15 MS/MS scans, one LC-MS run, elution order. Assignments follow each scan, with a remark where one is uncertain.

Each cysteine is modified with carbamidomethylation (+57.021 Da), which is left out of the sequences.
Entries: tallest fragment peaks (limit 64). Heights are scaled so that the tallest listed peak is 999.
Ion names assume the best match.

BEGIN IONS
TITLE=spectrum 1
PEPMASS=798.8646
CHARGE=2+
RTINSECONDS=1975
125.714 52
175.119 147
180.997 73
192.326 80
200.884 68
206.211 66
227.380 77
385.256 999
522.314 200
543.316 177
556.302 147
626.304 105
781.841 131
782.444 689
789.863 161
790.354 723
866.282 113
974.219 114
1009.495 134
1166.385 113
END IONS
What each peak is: 385.256 -> y3 | 790.354 -> parent-NH3++ | 522.314 -> y4 | 789.863 -> parent-H2O++ | 175.119 -> y1 | 1009.495 -> y8
Proposed peptide: QENSEQNNMHPIR (fairly high, 90%)
Elemental formula: C63H101N23O24S | Share of listed intensity explained: 54% | Protein: PH-interacting protein (Phip, Q8VDD9) | Location: 1671-1683 | Residues the ladder does not order: Q1-E5, Q6-M9, P11-I12

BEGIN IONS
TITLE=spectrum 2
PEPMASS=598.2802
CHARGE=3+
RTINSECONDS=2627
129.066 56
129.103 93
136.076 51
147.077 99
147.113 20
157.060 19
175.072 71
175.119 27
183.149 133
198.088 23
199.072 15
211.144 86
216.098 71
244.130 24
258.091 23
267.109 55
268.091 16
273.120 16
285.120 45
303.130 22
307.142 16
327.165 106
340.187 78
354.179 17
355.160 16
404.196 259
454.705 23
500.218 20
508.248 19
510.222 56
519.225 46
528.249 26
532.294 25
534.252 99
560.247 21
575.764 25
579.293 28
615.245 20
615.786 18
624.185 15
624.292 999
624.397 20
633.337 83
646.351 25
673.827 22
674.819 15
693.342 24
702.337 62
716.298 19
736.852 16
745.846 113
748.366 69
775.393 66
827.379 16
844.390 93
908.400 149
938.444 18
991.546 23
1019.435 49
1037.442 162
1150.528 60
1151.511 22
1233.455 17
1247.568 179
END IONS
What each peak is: 624.292 -> y10++ | 404.196 -> y3 | 1247.568 -> y10 | 1037.442 -> y8 | 908.400 -> y7 | 183.149 -> internal PL-CO | 745.846 -> y13++ | 147.077 -> a2 | 129.103 -> y1-H2O | 844.390 -> y15-H2O++ | 211.144 -> internal PL | 633.337 -> y5 | 340.187 -> internal PLE | 175.072 -> b2 | 216.098 -> internal SQ | 748.366 -> y6 | 702.337 -> y12++ | 1150.528 -> y9 | 510.222 -> y8-H2O++ | 1019.435 -> y8-H2O | 519.225 -> y8++ | 285.120 -> b3-H2O | 528.249 -> b6-H2O | 575.764 -> y9++ | 532.294 -> y4 | 693.342 -> y12-H2O++ | 244.130 -> internal SGV | 198.088 -> internal SQ-H2O | 258.091 -> internal PC | 454.705 -> y7++ | 673.827 -> y11++ | 303.130 -> b3 | 500.218 -> internal PLEC | 147.113 -> y1 | 615.245 -> internal PLECD | 157.060 -> b2-H2O | 615.786 -> y10-NH3++ | 273.120 -> internal QSG | 307.142 -> y2 | 736.852 -> y13-H2O++
Proposed peptide: SSQSGVPLECDTKPCK (high, 99%)
Elemental formula: C72H121N21O28S2 | Share of listed intensity explained: 81% | Protein: Deoxynucleotidyltransferase terminal-interacting protein 2 (Dnttip2, Q8R2M2) | Location: 413-428 | Residues the ladder does not order: none

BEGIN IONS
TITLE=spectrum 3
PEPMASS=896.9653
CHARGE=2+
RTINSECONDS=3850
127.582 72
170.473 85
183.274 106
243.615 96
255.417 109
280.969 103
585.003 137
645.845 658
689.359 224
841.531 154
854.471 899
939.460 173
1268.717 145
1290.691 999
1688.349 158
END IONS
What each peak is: 1290.691 -> y13 | 854.471 -> y8 | 645.845 -> y13++ | 689.359 -> y14++ | 939.460 -> b11
Proposed peptide: SIGSASPGPGQPPLSSPTR (low, 60%); else none of these (low, 40%)

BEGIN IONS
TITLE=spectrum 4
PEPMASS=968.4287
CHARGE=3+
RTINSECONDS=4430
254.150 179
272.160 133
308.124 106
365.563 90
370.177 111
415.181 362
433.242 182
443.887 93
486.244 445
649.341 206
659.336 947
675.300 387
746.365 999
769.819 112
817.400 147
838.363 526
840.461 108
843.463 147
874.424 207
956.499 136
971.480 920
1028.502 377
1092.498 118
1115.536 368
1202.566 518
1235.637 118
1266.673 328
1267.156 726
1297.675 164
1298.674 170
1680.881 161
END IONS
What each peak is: 746.365 -> y7 | 659.336 -> y6 | 971.480 -> y10 | 838.363 -> b7 | 1202.566 -> y13 | 486.244 -> y10++ | 675.300 -> b6 | 1028.502 -> y11 | 1115.536 -> y12 | 415.181 -> b4 | 874.424 -> y9 | 433.242 -> y4 | 817.400 -> y8 | 272.160 -> a3 | 308.124 -> internal GYS
Proposed peptide: LGEDPYYTENGGGQGYSSGPGASPETQGK (fairly high, 90%)
Elemental formula: C123H179N33O49 | Share of listed intensity explained: 69% | Protein: Hematopoietic progenitor cell antigen CD34 (Cd34, Q64314) | Location: 321-349 | Residues the ladder does not order: L1-D4, P5-Y6, T8-Y16, P24-E25, T26-K29

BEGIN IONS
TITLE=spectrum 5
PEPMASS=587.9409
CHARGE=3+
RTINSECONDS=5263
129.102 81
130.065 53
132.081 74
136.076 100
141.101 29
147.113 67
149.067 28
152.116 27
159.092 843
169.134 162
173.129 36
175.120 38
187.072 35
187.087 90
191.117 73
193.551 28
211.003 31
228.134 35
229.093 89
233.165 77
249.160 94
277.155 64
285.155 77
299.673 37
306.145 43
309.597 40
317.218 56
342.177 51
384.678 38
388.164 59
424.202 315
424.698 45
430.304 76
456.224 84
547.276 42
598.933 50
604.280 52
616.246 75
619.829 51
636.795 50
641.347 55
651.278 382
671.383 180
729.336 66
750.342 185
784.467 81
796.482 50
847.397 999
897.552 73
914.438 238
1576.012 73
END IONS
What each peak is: 847.397 -> y7 | 159.092 -> W immonium | 651.278 -> y5 | 424.202 -> y7++ | 750.342 -> y6 | 229.093 -> b2 | 456.224 -> b4 | 129.102 -> y1-H2O | 616.246 -> b5 | 147.113 -> y1 | 729.336 -> b6 | 388.164 -> internal INC | 342.177 -> b3 | 228.134 -> internal NI
Proposed peptide: NNINCLWPVSCQEK (high, 99%)
Elemental formula: C74H116N22O24S2 | Share of listed intensity explained: 58% | Protein: Lymphocyte antigen 6E (Ly6e, Q64253) | Location: 37-50 | Residues the ladder does not order: S10-E13

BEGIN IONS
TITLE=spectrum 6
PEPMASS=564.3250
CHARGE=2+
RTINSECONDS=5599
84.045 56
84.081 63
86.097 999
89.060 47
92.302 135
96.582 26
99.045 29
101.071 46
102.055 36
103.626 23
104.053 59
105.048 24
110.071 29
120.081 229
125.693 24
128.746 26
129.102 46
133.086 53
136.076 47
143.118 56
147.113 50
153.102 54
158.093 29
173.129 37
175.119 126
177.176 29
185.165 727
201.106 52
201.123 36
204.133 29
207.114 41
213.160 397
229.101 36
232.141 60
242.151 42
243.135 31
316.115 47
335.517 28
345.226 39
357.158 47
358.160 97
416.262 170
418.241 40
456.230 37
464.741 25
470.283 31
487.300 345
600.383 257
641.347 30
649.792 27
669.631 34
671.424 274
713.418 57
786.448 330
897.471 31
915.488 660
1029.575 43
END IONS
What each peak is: 86.097 -> L/I immonium | 185.165 -> a2 | 915.488 -> y9 | 213.160 -> b2 | 487.300 -> y5 | 786.448 -> y8 | 671.424 -> y7 | 600.383 -> y6 | 416.262 -> y4 | 175.119 -> y1 | 358.160 -> internal LED | 232.141 -> y2 | 84.045 -> E-H2O immonium | 316.115 -> internal EDA | 242.151 -> internal AIG | 345.226 -> y3 | 102.055 -> E immonium | 243.135 -> internal LE | 641.347 -> b6 | 158.093 -> y1-NH3
Proposed peptide: VLEDALAAIGR (high, 99%)
Elemental formula: C49H86N14O16 | Share of listed intensity explained: 73% | Protein: Death domain-containing membrane protein NRADD (Nradd, Q8CJ26) | Location: 201-211 | Residues the ladder does not order: V1-L2

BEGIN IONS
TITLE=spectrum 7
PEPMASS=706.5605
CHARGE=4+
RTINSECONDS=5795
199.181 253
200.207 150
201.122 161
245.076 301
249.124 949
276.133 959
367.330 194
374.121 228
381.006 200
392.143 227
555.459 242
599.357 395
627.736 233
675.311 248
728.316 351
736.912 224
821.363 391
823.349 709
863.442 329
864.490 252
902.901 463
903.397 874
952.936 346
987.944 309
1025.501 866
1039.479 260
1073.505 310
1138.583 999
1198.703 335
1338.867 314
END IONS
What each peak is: 249.124 -> a2 | 903.397 -> y15++ 13C | 823.349 -> y7 | 902.901 -> y15++ | 821.363 -> y14++ | 728.316 -> y13++ | 1073.505 -> y9 | 987.944 -> y17++ | 392.143 -> b3
Proposed peptide: FEDEEAQAVYWHSSAHIMGEAMER (fairly high, 90%)
Elemental formula: C122H175N33O41S2 | Share of listed intensity explained: 38% | Protein: Threonine--tRNA ligase 1, cytoplasmic (Tars1, Q9D0R2) | Location: 143-166 | Residues the ladder does not order: F1-D3, E4-Q7, A8-V9, H12-A15, H16-I17, M18-R24

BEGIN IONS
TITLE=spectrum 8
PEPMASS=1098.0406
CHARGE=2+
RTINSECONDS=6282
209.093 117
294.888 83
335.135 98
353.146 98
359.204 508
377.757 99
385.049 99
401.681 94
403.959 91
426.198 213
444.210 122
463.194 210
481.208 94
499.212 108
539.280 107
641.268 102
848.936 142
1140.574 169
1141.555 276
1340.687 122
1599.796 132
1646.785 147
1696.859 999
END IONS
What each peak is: 1696.859 -> y16 | 359.204 -> y3 | 1140.574 -> y10 | 848.936 -> y16++ | 1599.796 -> y15 | 1340.687 -> y12 | 209.093 -> b2-H2O | 499.212 -> b5 | 353.146 -> b4-H2O | 481.208 -> b5-H2O
Proposed peptide: EPGSQPGTTTVTSYLSMVPSR (fairly high, 90%)
Elemental formula: C93H151N25O34S | Share of listed intensity explained: 59% | Protein: Cd155 (Pvr, Q91WP1) | Location: 192-212 | Residues the ladder does not order: E1-Q5, G7-T9, T10-V11, T12-V18, P19-R21

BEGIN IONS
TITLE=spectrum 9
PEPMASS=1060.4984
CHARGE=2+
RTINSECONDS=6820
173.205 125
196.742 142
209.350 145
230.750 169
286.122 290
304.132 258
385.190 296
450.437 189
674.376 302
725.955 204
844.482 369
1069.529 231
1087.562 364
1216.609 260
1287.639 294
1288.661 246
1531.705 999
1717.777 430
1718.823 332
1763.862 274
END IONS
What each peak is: 1531.705 -> y14 | 1717.777 -> y15 | 844.482 -> y8 | 1087.562 -> y10 | 674.376 -> y6 | 385.190 -> b4-H2O | 1287.639 -> y12 | 286.122 -> b3-H2O | 1216.609 -> y11 | 304.132 -> b3
Proposed peptide: MATVWDEAEQDGIGEEVLK (fairly high, 90%)
Elemental formula: C91H142N22O34S | Share of listed intensity explained: 65% | Protein: 26S proteasome regulatory subunit 6A (Psmc3, O88685) | Location: 20-38 | Residues the ladder does not order: M1-T3, D6-E7, Q10-D11, G12-I13, G14-K19

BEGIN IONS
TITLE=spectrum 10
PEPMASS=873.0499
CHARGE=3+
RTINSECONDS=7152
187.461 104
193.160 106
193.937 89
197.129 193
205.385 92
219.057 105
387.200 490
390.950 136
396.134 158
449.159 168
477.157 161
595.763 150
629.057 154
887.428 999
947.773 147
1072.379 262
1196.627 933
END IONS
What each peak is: 887.428 -> y8 | 1196.627 -> y11 | 387.200 -> y3 | 1072.379 -> b9 | 197.129 -> internal PV | 477.157 -> b4
Proposed peptide: CCGVTDYTDWYPVLGENTVPDR (low, 60%); else none of these (low, 40%)

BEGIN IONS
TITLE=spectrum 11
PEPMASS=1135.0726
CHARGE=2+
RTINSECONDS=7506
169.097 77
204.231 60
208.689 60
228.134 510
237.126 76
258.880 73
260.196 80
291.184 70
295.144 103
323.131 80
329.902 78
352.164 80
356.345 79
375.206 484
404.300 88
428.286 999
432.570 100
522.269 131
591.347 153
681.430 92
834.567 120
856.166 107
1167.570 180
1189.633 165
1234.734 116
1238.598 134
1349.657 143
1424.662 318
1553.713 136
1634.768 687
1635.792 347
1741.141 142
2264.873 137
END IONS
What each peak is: 428.286 -> y4 | 1634.768 -> y14 | 228.134 -> b2 | 375.206 -> b3 | 1189.633 -> y10 | 591.347 -> y5 | 1349.657 -> y11 | 522.269 -> b4 | 295.144 -> internal FF | 260.196 -> y2 | 169.097 -> internal PA
Proposed peptide: VQFFIGDLCNQQDLYPALK (high, 99%)
Elemental formula: C104H157N25O30S | Share of listed intensity explained: 57% | Protein: Sterol-4-alpha-carboxylate 3-dehydrogenase, decarboxylating (Nsdhl, Q9R1J0) | Location: 67-85 | Residues the ladder does not order: V1-Q2, G6-L8, N10-L14, P16-A17, L18-K19

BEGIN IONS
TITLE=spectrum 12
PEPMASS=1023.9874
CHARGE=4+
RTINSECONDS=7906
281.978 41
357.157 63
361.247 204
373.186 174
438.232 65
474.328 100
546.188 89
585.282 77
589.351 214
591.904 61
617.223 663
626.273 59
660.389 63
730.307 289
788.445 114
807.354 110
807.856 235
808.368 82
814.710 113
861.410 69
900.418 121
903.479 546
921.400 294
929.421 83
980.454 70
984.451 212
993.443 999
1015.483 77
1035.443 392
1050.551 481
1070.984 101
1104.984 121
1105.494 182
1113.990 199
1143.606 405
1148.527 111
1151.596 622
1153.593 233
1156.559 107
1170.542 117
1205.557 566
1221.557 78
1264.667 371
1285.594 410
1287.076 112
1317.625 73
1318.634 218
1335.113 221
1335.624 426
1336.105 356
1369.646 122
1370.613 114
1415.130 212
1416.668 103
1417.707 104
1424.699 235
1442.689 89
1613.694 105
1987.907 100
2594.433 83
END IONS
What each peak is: 993.443 -> b17++ | 1151.596 -> y10 | 903.479 -> y8 | 1050.551 -> y9 | 1335.624 -> b24++ 13C | 1285.594 -> b23++ | 1264.667 -> y11 | 1424.699 -> y12 | 1335.113 -> b24++ | 589.351 -> y5 | 984.451 -> b17-H2O++ | 1415.130 -> b25++ | 361.247 -> y3 | 1113.990 -> b20++ | 1105.494 -> b20-NH3++ | 373.186 -> internal PFQ | 1104.984 -> b20-H2O++ | 1170.542 -> b21++ | 788.445 -> y7 | 807.354 -> b14++ | 1613.694 -> b14 | 474.328 -> y4 | 929.421 -> b16++ | 660.389 -> y6
Proposed peptide: EDGTWGTEHREPAFPFQPGSITEVCITFDQADLTIK (fairly high, 90%)
Elemental formula: C182H270N46O60S | Share of listed intensity explained: 52% | Protein: Galectin-1 (Lgals1, P16045) | Location: 65-100 | Residues the ladder does not order: E1-F14, P15-F16, P18-S20, T22-E23, T34-K36

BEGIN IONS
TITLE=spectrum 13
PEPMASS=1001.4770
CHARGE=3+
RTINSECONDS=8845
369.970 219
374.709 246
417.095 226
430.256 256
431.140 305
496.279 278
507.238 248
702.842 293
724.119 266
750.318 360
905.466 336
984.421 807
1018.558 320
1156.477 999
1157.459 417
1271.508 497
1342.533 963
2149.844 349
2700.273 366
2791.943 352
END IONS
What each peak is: 1156.477 -> y10 | 1342.533 -> y12 | 984.421 -> y8 | 1271.508 -> y11 | 750.318 -> y6 | 905.466 -> b8 | 1018.558 -> b9 | 496.279 -> b5-H2O | 507.238 -> y4
Proposed peptide: LLASEIYDILQSSNLADGDSFNEMNSR (fairly high, 90%)
Elemental formula: C127H200N34O48S | Share of listed intensity explained: 59% | Protein: Armadillo repeat-containing protein 1 (Armc1, Q9D7A8) | Location: 101-127 | Residues the ladder does not order: L1-D8, L10-L15, G18-D19, S20-F21, N22-E23, M24-R27

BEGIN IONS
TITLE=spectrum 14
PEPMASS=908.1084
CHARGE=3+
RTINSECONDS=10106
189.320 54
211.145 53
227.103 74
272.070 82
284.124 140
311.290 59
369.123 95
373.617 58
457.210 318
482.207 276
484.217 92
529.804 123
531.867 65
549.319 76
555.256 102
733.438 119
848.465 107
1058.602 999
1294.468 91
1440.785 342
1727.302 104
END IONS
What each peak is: 1058.602 -> y10 | 1440.785 -> y14 | 457.210 -> internal PIMD | 482.207 -> b4 | 284.124 -> internal DPA | 529.804 -> y10++ | 733.438 -> y7 | 848.465 -> y8 | 555.256 -> internal PAWEA | 369.123 -> b3 | 484.217 -> internal PAWE | 272.070 -> b2 | 549.319 -> y5 | 227.103 -> internal PE | 211.145 -> internal PI
Proposed peptide: (-17.03)-QCPIMDPAWEAPEGVPIDAIIFGGR (fairly high, 90%)
Elemental formula: C123H184N30O36S2 | Share of listed intensity explained: 87% | Protein: Phosphoenolpyruvate carboxykinase [GTP], mitochondrial (Pck2, Q8BH04) | Location: 430-454 | Residues the ladder does not order: Q1-C2, M5-A11, P12-V15, P16-I17, A19-I20, I21-R25

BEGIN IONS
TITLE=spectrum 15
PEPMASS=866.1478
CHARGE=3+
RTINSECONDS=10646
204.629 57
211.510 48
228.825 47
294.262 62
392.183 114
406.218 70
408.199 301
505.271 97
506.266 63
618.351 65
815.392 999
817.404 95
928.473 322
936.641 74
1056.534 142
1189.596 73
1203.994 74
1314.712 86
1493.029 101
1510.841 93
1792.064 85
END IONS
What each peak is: 815.392 -> y7 | 928.473 -> y8 | 408.199 -> y7++ | 1056.534 -> y9 | 392.183 -> b3 | 505.271 -> b4 | 618.351 -> b5
Proposed peptide: LYDIILQNLVELLQLPGLEEDR (fairly high, 90%)
Elemental formula: C118H194N28O37 | Share of listed intensity explained: 67% | Protein: Signal recognition particle subunit SRP68 (Srp68, Q8BMA6) | Location: 426-447 | Residues the ladder does not order: L1-D3, L6-L13, P16-R22

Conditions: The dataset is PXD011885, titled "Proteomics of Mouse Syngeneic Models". The sample originates from Mus musculus. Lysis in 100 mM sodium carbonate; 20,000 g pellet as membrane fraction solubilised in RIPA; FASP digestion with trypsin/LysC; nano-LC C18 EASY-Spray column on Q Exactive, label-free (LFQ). Sample conditions: strain: CT26; tumor type: colorectal cancer; extract: membrane-enriched fraction. The peptides come from proteins digested with trypsin. Instrument and fragmentation method: Q Exactive, HCD.